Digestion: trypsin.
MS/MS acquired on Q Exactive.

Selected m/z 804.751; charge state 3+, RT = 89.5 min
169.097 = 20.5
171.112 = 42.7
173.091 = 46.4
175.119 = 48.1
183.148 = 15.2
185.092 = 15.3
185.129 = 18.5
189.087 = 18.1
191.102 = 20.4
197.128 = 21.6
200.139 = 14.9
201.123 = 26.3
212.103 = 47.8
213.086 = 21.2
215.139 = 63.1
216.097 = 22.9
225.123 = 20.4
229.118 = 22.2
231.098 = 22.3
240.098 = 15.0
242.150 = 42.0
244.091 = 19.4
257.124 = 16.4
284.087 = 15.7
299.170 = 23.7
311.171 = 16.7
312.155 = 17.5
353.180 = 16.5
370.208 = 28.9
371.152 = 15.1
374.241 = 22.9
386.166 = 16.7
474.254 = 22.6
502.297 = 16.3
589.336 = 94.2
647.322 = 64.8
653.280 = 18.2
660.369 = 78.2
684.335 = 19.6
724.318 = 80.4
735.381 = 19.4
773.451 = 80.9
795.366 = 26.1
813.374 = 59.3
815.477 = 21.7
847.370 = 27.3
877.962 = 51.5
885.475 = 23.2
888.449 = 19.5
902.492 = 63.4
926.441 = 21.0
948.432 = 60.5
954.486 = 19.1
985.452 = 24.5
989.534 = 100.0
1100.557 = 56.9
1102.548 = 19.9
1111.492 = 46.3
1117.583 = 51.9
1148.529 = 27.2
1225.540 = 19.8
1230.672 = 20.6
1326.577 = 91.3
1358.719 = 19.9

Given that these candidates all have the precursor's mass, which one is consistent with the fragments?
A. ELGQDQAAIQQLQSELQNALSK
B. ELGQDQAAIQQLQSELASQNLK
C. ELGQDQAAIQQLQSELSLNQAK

B, peptide ELGQDQAAIQQLQSELASQNLK.

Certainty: confident, 99%
Annotated peaks:
171.112	internal-LG
185.129	internal-AI
215.139	a2
216.097	internal-QS
225.123	b2-H2O
242.150	internal-IQ
244.091	internal-QD
257.124	internal-QQ
299.170	internal-LGQ
370.208	internal-IQQ
374.241	y3
386.166	internal-DQAA
502.297	y4
589.336	y5
653.280	b6-H2O
660.369	y6
724.318	b7-H2O
735.381	y13-NH3++
773.451	y7
795.366	b8-H2O
813.374	b8
885.475	y8-NH3
902.492	y8
989.534	y9
1100.557	y10-NH3
1117.583	y10
1230.672	y11
1358.719	y12